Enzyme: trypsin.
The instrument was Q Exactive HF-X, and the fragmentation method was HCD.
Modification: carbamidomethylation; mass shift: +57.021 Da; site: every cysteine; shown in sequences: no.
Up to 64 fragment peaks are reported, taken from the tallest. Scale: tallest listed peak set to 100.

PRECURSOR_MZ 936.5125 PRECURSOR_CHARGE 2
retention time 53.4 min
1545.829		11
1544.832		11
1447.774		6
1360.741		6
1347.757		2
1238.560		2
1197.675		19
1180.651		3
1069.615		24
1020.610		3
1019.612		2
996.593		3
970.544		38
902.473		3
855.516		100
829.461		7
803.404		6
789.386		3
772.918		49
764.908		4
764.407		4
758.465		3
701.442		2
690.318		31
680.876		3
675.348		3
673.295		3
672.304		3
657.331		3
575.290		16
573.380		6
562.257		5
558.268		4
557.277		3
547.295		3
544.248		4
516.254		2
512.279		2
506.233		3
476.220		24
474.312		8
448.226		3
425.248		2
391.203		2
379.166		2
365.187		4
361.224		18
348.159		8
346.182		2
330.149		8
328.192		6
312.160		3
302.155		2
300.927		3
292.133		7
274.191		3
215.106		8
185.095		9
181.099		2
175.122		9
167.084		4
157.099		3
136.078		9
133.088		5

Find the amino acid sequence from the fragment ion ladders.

From precursor m/z 936.5125 and charge 2+, the neutral mass comes to 1871.010 Da.

y ladder from the C-terminus, baseline water + proton = 19.018:
y1 175.122: +156.104 = R
y2 274.191: +99.069 = V
y3 361.224: +87.033 = S
y4 474.312: +113.088 = L/I
y5 573.380: +99.068 = V
y6 701.442: +128.062 = Q
y7 758.465: +57.023 = G
y8 855.516: +97.051 = P
y9 970.544: +115.028 = D
y10 1069.615: +99.071 = V
y11 1197.675: +128.060 = Q
y12 1360.741: +163.066 = Y
y13 1447.774: +87.033 = S
y14 1544.832: +97.058 = P
End of the y ladder to MH+: 327.19 = an unread stretch

Reading the b ions from the N-terminus, with a proton (1.007) as the start:
b2 215.106: +214.099 = maybe D + V; order not shown
b3 328.192: +113.086 = L/I
b4 425.248: +97.056 = P
b5 512.279: +87.031 = S
b6 675.348: +163.069 = Y
b7 803.404: +128.056 = Q
b8 902.473: +99.069 = V

Together the steps give {214.099}LPSYQVDPGQVLSVR, with each open stretch written as its mass. Each L may be isoleucine.

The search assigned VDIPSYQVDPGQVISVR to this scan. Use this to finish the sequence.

The gap of 214.099 is VD, calculated 214.095.
Calculated mass 1870.979 Da; observed 1871.010 Da.

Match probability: 0.99
Marked peaks: y1 +R (175.122), y2 +V (274.191), y3 +S (361.224), y4 +I (474.312), y5 +V (573.380), y6 +Q (701.442), y7 +G (758.465), y8 +P (855.516), y9 +D (970.544), y10 +V (1069.615), y11 +Q (1197.675), y12 +Y (1360.741), y12²⁺ (680.876), y13 +S (1447.774), y14 +P (1544.832), y14²⁺ (772.918), y15²⁺ +I (829.461), b2 +VD (215.106), b3 +I (328.192), b4 +P (425.248), b5 +S (512.279), b6 +Y (675.348), b7 +Q (803.404), b8 +V (902.473), y11-NH3 (1180.651), y14-NH3²⁺ (764.407), b6-H2O (657.331), PS-CO internal (157.099), PS-H2O internal (167.084), PS internal (185.095), YQ internal (292.133), VDP internal (312.160), PSY-H2O internal (330.149), PSY internal (348.159), SYQ internal (379.166), YQV internal (391.203), PSYQ internal (476.220), YQVD internal (506.233), PSYQV internal (575.290), PSYQVD internal (690.318), Imm-Y (136.078), y14-NH3²⁺ iso1 (764.908), y14 iso1 (1545.829)